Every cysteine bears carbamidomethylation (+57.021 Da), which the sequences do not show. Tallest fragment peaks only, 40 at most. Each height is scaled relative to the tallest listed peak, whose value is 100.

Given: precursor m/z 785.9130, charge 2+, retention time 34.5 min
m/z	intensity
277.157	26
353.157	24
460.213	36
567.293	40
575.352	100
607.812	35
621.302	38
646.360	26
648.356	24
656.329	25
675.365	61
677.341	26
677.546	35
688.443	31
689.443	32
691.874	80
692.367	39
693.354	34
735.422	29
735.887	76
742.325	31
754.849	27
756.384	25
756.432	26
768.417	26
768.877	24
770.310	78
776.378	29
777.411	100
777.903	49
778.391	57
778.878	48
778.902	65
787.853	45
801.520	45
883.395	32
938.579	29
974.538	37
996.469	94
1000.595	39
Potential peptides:
1) TSSNDQHLLPFLAK 0.99
Theoretical neutral mass: 1569.8151 Da
Cleavages seen: 7 of 13
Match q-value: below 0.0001
Peak labels:
575.352  y5
996.469  b9
691.874  y12^2+
770.310  b7
801.520  y7
883.395  b8
688.443  y6
938.579  y8
677.341  b12^2+
648.356  y11^2+

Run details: Organism(s): Flavobacterium sp. F52. The sample: strain: DSM2064 (UW101); material: whole cells; medium: minimal A medium with xyloglucan. Proteolysis: trypsin. Analysis was carried out on Orbitrap Fusion.